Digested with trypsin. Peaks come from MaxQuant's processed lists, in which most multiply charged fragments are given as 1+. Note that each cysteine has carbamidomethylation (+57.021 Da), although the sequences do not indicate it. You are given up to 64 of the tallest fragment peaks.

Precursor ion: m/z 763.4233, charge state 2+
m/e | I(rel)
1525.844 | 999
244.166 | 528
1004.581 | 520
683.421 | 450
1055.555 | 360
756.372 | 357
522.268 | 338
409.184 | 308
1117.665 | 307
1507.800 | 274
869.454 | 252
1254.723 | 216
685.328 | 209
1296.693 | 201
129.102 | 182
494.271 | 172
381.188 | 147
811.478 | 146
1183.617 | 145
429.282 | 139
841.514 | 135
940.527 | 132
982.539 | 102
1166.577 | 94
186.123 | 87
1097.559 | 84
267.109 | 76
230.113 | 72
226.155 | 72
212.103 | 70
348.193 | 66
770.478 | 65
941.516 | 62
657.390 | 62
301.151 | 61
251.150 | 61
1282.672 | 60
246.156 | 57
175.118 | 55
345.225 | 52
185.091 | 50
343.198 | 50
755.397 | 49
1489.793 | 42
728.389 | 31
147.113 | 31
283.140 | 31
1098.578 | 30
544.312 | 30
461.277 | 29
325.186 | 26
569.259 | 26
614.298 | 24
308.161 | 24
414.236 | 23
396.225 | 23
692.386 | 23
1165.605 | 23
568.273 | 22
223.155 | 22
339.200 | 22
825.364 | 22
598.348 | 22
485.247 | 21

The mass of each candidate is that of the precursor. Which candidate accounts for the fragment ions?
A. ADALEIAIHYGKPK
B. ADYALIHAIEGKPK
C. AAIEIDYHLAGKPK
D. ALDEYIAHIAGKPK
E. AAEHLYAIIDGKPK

AAEHLYAIIDGKPK, listed as E. How many b and y ions does each candidate match? 5 for A, 5 for B, 6 for C, 5 for D and 19 for E.

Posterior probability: 0.99
Interpreted peaks:
147.113	y1
244.166	y2
429.282	y4
544.312	y5
657.390	y6
770.478	y7
841.514	y8
1004.581	y9
1117.665	y10
1254.723	y11
692.386	y12 2+
409.184	b4
522.268	b5
685.328	b6
756.372	b7
869.454	b8
982.539	b9
1097.559	b10
1282.672	b12
129.102	y1-H2O
226.155	y2-H2O
381.188	a4
494.271	a5
1525.844	precursor
186.123	internal GK
223.155	internal HL-CO
251.150	internal HL
267.109	internal EH
301.151	internal DGK
348.193	internal LYA
414.236	internal IDGK
461.277	internal LYAI